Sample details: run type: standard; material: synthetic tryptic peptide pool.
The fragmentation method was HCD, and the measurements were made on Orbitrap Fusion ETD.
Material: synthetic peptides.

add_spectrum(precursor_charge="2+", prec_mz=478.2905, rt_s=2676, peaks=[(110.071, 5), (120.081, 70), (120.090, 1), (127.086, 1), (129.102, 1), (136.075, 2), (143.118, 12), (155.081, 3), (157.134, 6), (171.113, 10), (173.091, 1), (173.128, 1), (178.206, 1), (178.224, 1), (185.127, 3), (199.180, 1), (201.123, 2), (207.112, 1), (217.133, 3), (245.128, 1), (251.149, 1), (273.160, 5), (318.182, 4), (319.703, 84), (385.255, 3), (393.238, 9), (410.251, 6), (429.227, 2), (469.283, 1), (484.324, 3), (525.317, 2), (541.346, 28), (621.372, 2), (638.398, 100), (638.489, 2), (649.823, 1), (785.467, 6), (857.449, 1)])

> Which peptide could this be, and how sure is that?
1. GLFPGVRPL - confident, 99%

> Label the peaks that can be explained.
{"120.081": "imm(F)", "127.086": "int. PG-CO", "143.118": "a2", "155.081": "int. PG", "171.113": "b2", "217.133": "int. FP-CO", "245.128": "int. FP", "318.182": "b3", "319.703": "y6(2+)", "385.255": "y3", "393.238": "y7(2+)", "410.251": "int. PGVR", "469.283": "prec-H2O(2+)", "484.324": "y4", "541.346": "y5", "621.372": "y6-NH3", "638.398": "y6", "785.467": "y7"}

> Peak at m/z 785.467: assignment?
That peak, m/z 785.467, is y7: the last 7 residues (FPGVRPL), charge 1+.

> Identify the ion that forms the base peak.
What appears at m/z 638.398 is y6, namely the last 6 residues (PGVRPL), charge 1+.

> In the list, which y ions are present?
y3, y4, y5, y6 and y7.